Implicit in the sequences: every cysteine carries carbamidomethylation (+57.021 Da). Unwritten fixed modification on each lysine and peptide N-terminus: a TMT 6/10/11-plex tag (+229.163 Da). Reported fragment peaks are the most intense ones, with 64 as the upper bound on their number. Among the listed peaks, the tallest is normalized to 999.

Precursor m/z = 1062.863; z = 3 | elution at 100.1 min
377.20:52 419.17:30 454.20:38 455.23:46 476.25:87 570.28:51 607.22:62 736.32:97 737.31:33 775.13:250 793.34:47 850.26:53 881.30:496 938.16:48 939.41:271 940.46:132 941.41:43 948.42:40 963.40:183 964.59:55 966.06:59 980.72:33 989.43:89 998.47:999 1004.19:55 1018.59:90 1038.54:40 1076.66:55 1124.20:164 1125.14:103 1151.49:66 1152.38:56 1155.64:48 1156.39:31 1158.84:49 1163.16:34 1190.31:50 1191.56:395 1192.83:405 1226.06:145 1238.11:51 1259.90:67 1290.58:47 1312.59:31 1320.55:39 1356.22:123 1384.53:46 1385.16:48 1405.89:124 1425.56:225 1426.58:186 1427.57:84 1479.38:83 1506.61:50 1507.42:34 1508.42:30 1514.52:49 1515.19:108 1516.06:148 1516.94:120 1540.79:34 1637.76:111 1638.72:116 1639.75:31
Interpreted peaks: 377.20 b1, 419.17 y3, 476.25 b2, 607.22 b3, 736.32 b4, 737.31 b4+i, 775.13 b10(2+), 793.34 b5, 850.26 b6, 881.30 b12(2+), 939.41 y7, 940.46 y7+i, 963.40 b7, 964.59 b7+i, 989.43 y14-H2O(2+), 998.47 y14(2+), 1018.59 b14(2+), 1076.66 b8, 1151.49 y9, 1152.38 y9+i, 1190.31 b17(2+), 1191.56 b9, 1226.06 y19(2+), 1290.58 y20(2+), 1356.22 y21(2+), 1385.16 b20(2+), 1405.89 y22(2+), 1506.61 b22(2+)
Leading candidate: FVMEGGLLDKPDN(+0.98)CPDMLFELMR (confidence 50%); or other (confidence 50%)
Observed mass: 3185.567 Da

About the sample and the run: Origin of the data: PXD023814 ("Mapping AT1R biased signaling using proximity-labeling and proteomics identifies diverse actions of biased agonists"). Source species: Homo sapiens. Conditions of this sample: material: cells (streptavidin-enriched proximity-labeled proteins); genotype: doxycycline-inducible AT1R-APEX overexpression; extract: biotin-streptavidin enrichment; method: TMT multiplexed labeling, Orbitrap. The protease here was trypsin. Fragmentation = CID. Fragment masses are of low resolution, good to about 0.5 m/z.